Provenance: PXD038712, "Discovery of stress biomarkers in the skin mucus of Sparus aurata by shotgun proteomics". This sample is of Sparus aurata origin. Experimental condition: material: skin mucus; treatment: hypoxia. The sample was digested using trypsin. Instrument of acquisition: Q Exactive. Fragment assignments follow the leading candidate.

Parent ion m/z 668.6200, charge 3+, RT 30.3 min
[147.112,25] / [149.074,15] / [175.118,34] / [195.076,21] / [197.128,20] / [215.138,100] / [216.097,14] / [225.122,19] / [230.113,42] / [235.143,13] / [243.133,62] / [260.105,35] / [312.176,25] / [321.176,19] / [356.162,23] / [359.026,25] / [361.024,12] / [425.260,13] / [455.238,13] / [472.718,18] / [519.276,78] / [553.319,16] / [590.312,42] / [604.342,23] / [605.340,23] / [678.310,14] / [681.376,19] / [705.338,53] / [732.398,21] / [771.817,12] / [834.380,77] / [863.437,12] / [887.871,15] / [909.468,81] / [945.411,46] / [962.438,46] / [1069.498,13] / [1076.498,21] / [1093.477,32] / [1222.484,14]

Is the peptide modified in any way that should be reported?
Yes, as follows: carbamidomethylation on C6 and carbamidomethylation on C9.

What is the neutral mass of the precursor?
Mass (neutral) 2002.838 Da, computed as (m/z − 1.00728) × 3.

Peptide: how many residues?
Residue count: 16.

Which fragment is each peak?
y1 175.12; y2 312.18; y3 425.26; y4 553.32; y5 681.38; y7 909.47; y7++ 455.24; y8 1069.50; y14++ 887.87; b2 230.11; y12-NH3++ 771.82

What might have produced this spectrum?
TQSQQC(cam)DSC(cam)PMQQLHR (0.99)

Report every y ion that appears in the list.
y1, y2, y3, y4, y5, y7, y8 and y14.

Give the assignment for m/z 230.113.
The ion b2 gives the peak at m/z 230.113; it corresponds to the first 2 residues (TQ), charge 1+.

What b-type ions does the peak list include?
b2.